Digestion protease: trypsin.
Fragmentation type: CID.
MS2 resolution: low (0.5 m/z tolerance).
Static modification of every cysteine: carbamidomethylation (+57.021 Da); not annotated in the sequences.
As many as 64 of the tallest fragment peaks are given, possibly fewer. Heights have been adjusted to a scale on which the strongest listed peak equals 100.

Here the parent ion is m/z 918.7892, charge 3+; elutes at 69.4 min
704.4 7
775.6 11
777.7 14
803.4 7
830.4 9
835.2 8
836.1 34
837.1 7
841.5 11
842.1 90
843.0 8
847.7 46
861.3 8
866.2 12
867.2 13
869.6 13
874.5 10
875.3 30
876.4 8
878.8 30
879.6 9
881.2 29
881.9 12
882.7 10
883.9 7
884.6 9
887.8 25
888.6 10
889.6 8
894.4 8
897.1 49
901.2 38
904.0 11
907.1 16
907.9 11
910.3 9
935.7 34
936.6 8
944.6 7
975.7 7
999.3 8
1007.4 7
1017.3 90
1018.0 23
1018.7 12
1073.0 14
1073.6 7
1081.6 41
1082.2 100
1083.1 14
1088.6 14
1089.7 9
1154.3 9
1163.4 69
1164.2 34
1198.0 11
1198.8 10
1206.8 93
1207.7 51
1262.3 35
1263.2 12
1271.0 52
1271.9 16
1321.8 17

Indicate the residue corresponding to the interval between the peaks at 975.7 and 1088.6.
gap=112.9; residue=leucine or isoleucine (L/I); residue mass=113.1

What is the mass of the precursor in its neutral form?
Neutral mass: 2753.346 Da; formula: (m/z − 1.00728) × 3.

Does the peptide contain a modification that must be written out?
No reportable modification.

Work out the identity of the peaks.
y7 (874.5); y8 +T (975.7); y9 +L (1088.6); y14^2 (835.2); y15^2 +S (878.8); y16^2 +N (935.7); y17^2 +Y (1017.3); y18^2 +E (1081.6); y19^2 +Y (1163.4); y20^2 +S (1206.8); y21^2 +Q (1271.0); y21^3 (847.7); b8 (999.3); b6-H2O (704.4); y13^2 or b13^2 (777.7); y9+i (1089.7)

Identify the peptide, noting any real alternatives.
1) ITQSYEYNSDNTHILTVEEIKEK (confidence 99%)